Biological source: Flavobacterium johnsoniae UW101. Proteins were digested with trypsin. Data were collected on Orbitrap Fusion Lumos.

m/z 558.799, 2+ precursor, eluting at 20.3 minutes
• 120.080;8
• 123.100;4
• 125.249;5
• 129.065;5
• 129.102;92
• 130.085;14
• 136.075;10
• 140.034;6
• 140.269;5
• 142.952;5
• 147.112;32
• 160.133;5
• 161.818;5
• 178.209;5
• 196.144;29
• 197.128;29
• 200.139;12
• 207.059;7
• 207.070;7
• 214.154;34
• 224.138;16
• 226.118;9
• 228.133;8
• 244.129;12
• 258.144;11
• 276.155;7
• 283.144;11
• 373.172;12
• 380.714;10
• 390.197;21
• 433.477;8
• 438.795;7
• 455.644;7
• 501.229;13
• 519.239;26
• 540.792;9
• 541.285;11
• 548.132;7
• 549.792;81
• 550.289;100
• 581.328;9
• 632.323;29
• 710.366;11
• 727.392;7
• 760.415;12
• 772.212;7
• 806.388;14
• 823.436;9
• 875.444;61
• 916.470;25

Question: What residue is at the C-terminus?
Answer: K, that is, lysine.

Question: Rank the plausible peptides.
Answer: QIDKIENEK, very high, 99%

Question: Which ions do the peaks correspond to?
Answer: 147.112 y1, 276.155 y2, 390.197 y3, 519.239 y4, 632.323 y5, 760.415 y6, 380.714 y6²⁺, 875.444 y7, 727.392 b6, 129.102 y1-H2O, 130.085 y1-NH3, 258.144 y2-H2O, 373.172 y3-NH3, 501.229 y4-H2O, 224.138 b2-H2O, 581.328 b5-NH3, 710.366 b6-NH3, 823.436 b7-H2O, 214.154 a2, 549.792 prec-H2O²⁺, 550.289 prec-NH3²⁺, 244.129 internal DK

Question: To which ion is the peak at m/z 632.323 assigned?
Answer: mz=632.323; ion=y5; description=the last 5 residues (IENEK), charge 1+

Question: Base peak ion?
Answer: m/z 550.289, ion prec-NH3²⁺, the whole peptide after loss of ammonia.